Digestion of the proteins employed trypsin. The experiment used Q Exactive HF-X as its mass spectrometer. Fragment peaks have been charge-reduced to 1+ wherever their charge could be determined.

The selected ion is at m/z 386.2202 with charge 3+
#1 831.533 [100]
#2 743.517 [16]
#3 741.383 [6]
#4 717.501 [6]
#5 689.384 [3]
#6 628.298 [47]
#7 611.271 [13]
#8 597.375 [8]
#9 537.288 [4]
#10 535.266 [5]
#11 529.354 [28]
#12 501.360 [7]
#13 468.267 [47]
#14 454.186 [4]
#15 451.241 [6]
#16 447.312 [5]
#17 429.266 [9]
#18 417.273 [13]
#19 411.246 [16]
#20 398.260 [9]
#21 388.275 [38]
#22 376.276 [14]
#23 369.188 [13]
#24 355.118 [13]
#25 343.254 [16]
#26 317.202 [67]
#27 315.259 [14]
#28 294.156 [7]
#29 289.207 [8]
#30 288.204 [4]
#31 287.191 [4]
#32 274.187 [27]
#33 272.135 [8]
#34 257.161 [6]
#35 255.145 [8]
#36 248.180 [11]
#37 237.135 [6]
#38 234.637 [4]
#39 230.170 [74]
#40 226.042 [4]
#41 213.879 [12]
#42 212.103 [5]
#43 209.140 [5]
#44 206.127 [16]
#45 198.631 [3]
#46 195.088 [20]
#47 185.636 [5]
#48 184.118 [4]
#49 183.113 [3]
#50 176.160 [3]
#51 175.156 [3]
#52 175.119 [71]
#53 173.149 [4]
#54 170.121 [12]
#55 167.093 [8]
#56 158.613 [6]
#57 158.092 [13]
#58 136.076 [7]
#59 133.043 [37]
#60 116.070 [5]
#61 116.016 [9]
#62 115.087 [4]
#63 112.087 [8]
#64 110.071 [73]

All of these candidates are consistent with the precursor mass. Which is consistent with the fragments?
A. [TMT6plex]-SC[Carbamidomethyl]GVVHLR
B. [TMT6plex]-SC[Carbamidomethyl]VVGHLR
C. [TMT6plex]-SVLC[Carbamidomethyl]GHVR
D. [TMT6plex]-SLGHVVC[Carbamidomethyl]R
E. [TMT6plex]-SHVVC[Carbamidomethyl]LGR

Select C ([TMT6plex]-SVLC[Carbamidomethyl]GHVR).

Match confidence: very strong
Assignments: 110.071: Imm-H, 112.087: Imm-R-NH3, 133.043: Imm-C(cam), 158.092: y1-NH3, 167.093: GH-CO internal, 175.119: y1, 195.088: GH internal, 206.127: y3^2, 209.140: HV-CO internal, 230.170: tag ion, 234.637: y4^2, 237.135: HV internal, 257.161: y2-NH3, 274.187: y2, 289.207: a1, 294.156: GHV internal, 317.202: b1, 355.118: C[Carbamidomethyl]GH internal, 388.275: a2, 398.260: b2-H2O, 411.246: y3, 451.241: y4-NH3, 454.186: C[Carbamidomethyl]GHV internal, 468.267: y4, 501.360: a3, 529.354: b3, 611.271: y5-NH3, 628.298: y5, 689.384: b4, 741.383: y6